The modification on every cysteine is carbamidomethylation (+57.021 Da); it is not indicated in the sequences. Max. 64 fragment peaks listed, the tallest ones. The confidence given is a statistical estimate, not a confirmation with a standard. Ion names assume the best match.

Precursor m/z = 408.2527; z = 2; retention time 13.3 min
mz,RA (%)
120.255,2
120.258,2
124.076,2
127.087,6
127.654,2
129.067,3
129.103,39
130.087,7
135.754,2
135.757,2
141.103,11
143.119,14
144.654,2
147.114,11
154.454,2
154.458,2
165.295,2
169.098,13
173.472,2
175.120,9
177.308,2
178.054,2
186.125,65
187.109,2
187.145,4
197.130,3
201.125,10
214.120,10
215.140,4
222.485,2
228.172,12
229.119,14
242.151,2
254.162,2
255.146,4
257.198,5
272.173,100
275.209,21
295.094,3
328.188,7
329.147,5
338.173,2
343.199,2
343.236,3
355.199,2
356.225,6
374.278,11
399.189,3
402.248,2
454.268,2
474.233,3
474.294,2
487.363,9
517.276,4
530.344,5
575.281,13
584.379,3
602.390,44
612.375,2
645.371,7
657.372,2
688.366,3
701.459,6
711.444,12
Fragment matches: {"y1": 147.114, "y2": 275.209, "y3": 374.278, "y4": 487.363, "y5": 602.390, "y6": 701.459, "b2": 214.120, "b3": 329.147, "y1-H2O": 129.103, "y1-NH3": 130.087, "y2-H2O": 257.198, "y5-H2O": 584.379, "a2": 186.125, "int. VDI": 328.188}
Sequences that fit:
1. NVDIVKK: high, 99%
Mods: none
Monoisotopic mass: 814.4913 Da
Mass error: -0.5 ppm
Matched intensity: 43%
Backbone bonds with an ion: 6 of 6
Protein: 50S ribosomal protein L17 (rplQ, Q1Q167)
Location: 82-88
Species: Kuenenia stuttgartiensis
Observed mass: 814.491 Da

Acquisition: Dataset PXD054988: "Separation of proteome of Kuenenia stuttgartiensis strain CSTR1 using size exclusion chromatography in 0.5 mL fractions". Sample species: Candidatus Kuenenia stuttgartensis. Sample conditions: run type: fraction series; strain: CSTR1; material: cell extract; extract: size exclusion fraction F3 (0.5 mL); fraction: F3. Proteins were digested with trypsin. Measured on Orbitrap Fusion (HCD).